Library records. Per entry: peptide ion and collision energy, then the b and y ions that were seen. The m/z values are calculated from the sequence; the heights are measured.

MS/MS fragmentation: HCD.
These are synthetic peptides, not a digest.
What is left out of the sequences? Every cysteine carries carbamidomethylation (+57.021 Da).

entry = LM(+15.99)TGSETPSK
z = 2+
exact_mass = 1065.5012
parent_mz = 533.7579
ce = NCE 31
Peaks
147.1128:3 y1
234.1448:4 y2
261.1267:32 b2
331.1976:38 y3
362.1744:5 b3
432.2453:13 y4
477.2159:8 y9^2+
561.2878:3 y5
648.3199:7 y6
705.3414:28 y7
806.3890:100 y8
953.4244:9 y9

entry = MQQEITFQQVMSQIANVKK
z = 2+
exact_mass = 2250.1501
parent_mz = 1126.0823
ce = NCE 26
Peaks
260.1064:39 b2
275.2078:66 y2
374.2762:10 y3
388.1649:25 b3
488.3191:40 y4
517.2075:100 b4
559.3562:70 y5
630.2916:96 b5
672.4403:33 y6
731.3392:40 b6
800.4988:19 y7
867.9822:19 y15^2+
878.4077:46 b7
887.5309:63 y8
932.5035:31 y16^2+
996.5328:87 y17^2+
1006.4662:25 b8
1134.5248:12 b9
1233.5933:51 b10
1245.6984:63 y11
1364.6337:9 b11
1373.7570:70 y12
1520.8253:49 y13
1621.8730:60 y14

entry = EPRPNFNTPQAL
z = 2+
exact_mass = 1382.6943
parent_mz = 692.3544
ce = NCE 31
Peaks
132.1019:12 y1
203.1390:23 y2
331.1976:5 y3
383.2037:10 b3
428.2504:59 y4
478.7329:10 b8^2+
527.2593:8 b9^2+
529.2980:6 y5
591.2885:6 b10^2+
594.2994:3 b5
626.8071:8 b11^2+
741.3679:9 b6
855.4108:29 b7
956.4584:100 b8
1053.5112:3 b9
1181.5698:16 b10
1252.6069:3 b11

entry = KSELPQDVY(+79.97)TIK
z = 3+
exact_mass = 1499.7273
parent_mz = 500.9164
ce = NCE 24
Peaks
147.1128:7 y1
216.1343:3 b2
260.1969:4 y2
278.1605:10 b5^2+
342.1898:13 b6^2+
345.1768:7 b3
352.1750:16 y5^2+
361.2445:9 y3
399.7032:15 b7^2+
409.6884:12 y6^2+
458.2609:98 b4
473.7177:2 y7^2+
522.2441:46 y8^2+
555.3137:24 b5
578.7861:4 y9^2+
604.2742:86 y4
683.3723:14 b6
703.3426:39 y5
798.3992:42 b7
818.3696:100 y6
897.4677:1 b8
946.4282:3 y7

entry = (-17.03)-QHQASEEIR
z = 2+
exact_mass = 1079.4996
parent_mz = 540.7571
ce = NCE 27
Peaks
175.1190:15 y1
249.0982:100 b2
288.2030:39 y2
377.1568:86 b3
416.7116:6 y7^2+
417.2456:13 y3
448.1939:47 b4
485.2411:4 y8^2+
535.2260:11 b5
546.2882:20 y4
633.3203:69 y5
664.2686:5 b6
704.3574:81 y6
793.3111:16 b7
832.4159:62 y7
906.3952:4 b8

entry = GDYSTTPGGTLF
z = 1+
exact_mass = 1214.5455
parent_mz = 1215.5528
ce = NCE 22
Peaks
591.3137:100 y6
625.2464:5 b6
692.3614:11 y7
779.3206:1 b8
793.4091:3 y8
836.3421:3 b9
880.4411:2 y9
937.3898:7 b10
1043.5044:1 y10
1050.4739:8 b11

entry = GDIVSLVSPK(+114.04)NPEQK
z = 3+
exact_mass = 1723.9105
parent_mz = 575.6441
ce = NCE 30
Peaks
147.1128:9 y1
173.0557:10 b2
275.1714:6 y2
286.1397:47 b3
385.2082:7 b4
472.2402:5 b5
477.7538:100 y7^2+
501.2667:30 y4
521.2698:75 y8^2+
570.8040:24 y9^2+
585.3243:4 b6
615.3097:20 y5
627.3461:8 y10^2+
670.8621:37 y11^2+
720.3963:22 y12^2+
776.9383:5 y13^2+
857.4476:9 y6
954.5003:72 y7
1041.5323:77 y8
1140.6007:16 y9
1253.6848:2 y10

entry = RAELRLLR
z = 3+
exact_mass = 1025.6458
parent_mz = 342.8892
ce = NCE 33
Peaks
175.1190:77 y1
201.1472:2 y3^2+
228.1455:26 b2
279.1977:4 y4^2+
288.2030:38 y2
313.6903:42 b5^2+
335.7398:100 y5^2+
357.1881:80 b3
370.2323:7 b6^2+
400.2610:9 y6^2+
401.2871:53 y3
426.7743:6 b7^2+
435.7796:61 y7^2+
470.2722:29 b4
739.4573:2 b6

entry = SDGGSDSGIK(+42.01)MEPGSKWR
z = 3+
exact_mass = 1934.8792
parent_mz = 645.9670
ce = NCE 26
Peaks
175.1190:2 y1
203.0663:22 b2
260.0877:7 b3
317.1092:3 b4
365.7034:9 y6^2+
404.1412:2 b5
495.7449:5 y8^2+
580.7977:12 y9^2+
633.3467:2 y5
637.3397:12 y10^2+
665.8505:23 y11^2+
709.3665:24 y12^2+
730.3995:23 y6
766.8799:26 y13^2+
810.3959:26 y14^2+
838.9067:21 y15^2+
859.4421:8 y7
867.4174:100 y16^2+
924.9309:7 y17^2+
990.4825:6 y8
1160.5881:7 y9

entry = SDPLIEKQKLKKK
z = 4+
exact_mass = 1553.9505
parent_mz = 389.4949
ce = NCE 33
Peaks
147.1128:53 y1
203.0663:65 b2
275.2078:28 y2
300.1190:4 b3
322.7445:2 y5^2+
381.5922:2 y9^3+
386.7738:4 y6^2+
403.3027:18 y3
413.2031:2 b4
450.8213:26 y7^2+
451.6378:82 y11^3+
489.9801:4 y12^3+
515.3426:37 y8^2+
516.3868:16 y4
571.8846:100 y9^2+
628.4266:82 y10^2+
644.4818:19 y5
772.5403:14 y6
900.6353:12 y7
1029.6779:12 y8

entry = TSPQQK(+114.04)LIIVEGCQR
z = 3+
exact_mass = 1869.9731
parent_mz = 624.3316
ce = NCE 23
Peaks
175.1190:3 y1
189.0870:17 b2
303.1775:2 y2
325.1398:3 y5^2+
374.6740:16 y6^2+
392.7010:3 b6^2+
414.1983:6 b4
431.2160:17 y7^2+
449.2431:23 b7^2+
463.2082:8 y3
487.7580:7 y8^2+
505.7851:45 b8^2+
520.2296:81 y4
542.2569:14 b5
544.3000:2 y9^2+
562.3271:36 b9^2+
611.8613:18 b10^2+
649.2722:100 y5
665.3690:2 y10^2+
676.3826:7 b11^2+
704.8934:1 b12^2+
729.3983:3 y11^2+
748.3406:98 y6
784.3948:6 b6
793.4276:2 y12^2+
841.9540:55 y13^2+
861.4247:80 y7
897.4789:28 b7
974.5088:17 y8
1010.5629:29 b8
1087.5929:2 y9
1123.6470:9 b9
1222.7155:2 b10

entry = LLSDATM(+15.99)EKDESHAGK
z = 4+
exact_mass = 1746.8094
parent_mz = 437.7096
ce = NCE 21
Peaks
227.1754:15 b2
250.1348:2 y5^2+
440.5347:5 y12^3+
478.8770:6 y13^3+
507.8877:100 y14^3+
545.5824:13 y15^3+
574.2560:2 y10^2+
624.7799:9 y11^2+
625.2845:6 b11^2+
628.3049:2 y6
660.2985:31 y12^2+
717.8119:13 y13^2+
761.3279:7 y14^2+

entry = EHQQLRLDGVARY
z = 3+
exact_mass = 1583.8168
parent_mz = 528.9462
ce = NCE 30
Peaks
267.1088:23 b2
395.1674:4 b3
475.2643:13 y8^2+
510.7647:2 b8^2+
531.8063:22 y9^2+
565.3093:14 y5
595.8356:39 y10^2+
659.8649:100 y11^2+
680.3362:5 y6